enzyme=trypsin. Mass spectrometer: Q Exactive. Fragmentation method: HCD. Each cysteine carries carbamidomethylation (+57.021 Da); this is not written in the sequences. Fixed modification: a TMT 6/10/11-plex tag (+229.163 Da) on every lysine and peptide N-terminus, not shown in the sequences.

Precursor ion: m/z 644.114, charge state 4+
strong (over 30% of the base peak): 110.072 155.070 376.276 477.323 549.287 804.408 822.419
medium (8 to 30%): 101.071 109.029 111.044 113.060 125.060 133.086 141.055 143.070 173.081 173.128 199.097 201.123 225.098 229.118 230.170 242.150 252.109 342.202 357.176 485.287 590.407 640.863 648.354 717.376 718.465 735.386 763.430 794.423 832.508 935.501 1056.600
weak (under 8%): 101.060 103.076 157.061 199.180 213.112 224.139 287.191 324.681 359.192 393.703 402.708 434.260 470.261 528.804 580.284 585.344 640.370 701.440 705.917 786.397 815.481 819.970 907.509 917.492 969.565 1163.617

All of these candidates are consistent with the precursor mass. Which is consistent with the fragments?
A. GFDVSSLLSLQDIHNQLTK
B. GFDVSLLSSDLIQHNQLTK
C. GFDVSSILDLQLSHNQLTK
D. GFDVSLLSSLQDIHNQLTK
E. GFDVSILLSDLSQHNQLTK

C = GFDVSSILDLQLSHNQLTK.

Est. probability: 99%
Explained peaks:
376.276,y_1+ +K
477.323,y_2+ +T
590.407,y_3+ +L
718.465,y_4+ +Q
832.508,y_5+ +N
969.565,y_6+ +H
485.287,y_6++
1056.600,y_7+ +S
528.804,y_7++
585.344,y_8++ +L
705.917,y_10++ +LQ
763.430,y_11++ +D
819.970,y_12++ +L
287.191,b_1+ +G
434.260,b_2+ +F
549.287,b_3+ +D
648.354,b_4+ +V
735.386,b_5+ +S
822.419,b_6+ +S
935.501,b_7+ +I
1163.617,b_9+ +LD
701.440,y_4-NH3+
815.481,y_5-NH3+
640.370,y_9-H2O++
640.863,y_9-NH3++
717.376,b_5-H2O+
804.408,b_6-H2O+
917.492,b_7-H2O+
794.423,a_6+
907.509,a_7+
173.128,internal-SI-CO
201.123,internal-SI
225.098,internal-SH
229.118,internal-LD
242.150,internal-LQ
252.109,internal-HN
342.202,internal-ILD
357.176,internal-DLQ
470.261,internal-LDLQ
101.071,Q immonium
110.072,H immonium
230.170,tag ion